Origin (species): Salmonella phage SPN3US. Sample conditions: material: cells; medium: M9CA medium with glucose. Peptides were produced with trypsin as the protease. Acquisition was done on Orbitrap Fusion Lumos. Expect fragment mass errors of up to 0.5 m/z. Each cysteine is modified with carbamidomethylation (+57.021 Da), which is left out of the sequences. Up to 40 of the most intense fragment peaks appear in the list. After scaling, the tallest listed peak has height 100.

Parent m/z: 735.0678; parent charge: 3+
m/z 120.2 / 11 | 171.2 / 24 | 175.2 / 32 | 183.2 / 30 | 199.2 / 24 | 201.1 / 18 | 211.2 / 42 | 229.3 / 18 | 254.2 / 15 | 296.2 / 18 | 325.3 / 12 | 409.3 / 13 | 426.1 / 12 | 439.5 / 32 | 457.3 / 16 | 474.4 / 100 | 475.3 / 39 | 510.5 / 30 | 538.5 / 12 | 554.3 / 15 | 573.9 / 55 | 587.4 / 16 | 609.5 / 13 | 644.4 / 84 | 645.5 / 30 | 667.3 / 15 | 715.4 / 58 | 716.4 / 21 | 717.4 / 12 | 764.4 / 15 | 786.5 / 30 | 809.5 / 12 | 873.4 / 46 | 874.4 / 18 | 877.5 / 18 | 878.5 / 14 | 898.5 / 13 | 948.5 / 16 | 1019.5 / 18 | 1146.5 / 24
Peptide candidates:
* VVPLPGPCAAIAALSAAGLPSDR (near certain)
Monoisotopic mass: 2202.1831 Da | Precursor mass error: -0.7 ppm | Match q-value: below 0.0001 | Precursor neutral mass: 2202.182 Da | Residues the ladder does not order: P5-I11, P20-D22
Interpreted peaks: 474.4 y4, 644.4 y6, 715.4 y7, 573.9 b12^2+, 873.4 y9, 475.3 y4 iso1, 175.2 y1, 786.5 y8, 645.5 y6 iso1, 199.2 b2, 171.2 a2, 716.4 y7 iso1, 296.2 b3, 874.4 y9 iso1, 457.3 y4-17, 948.5 b21-18^2+, 587.4 y5, 898.5 y19^2+, 409.3 b4, 609.5 b13^2+, 538.5 b11^2+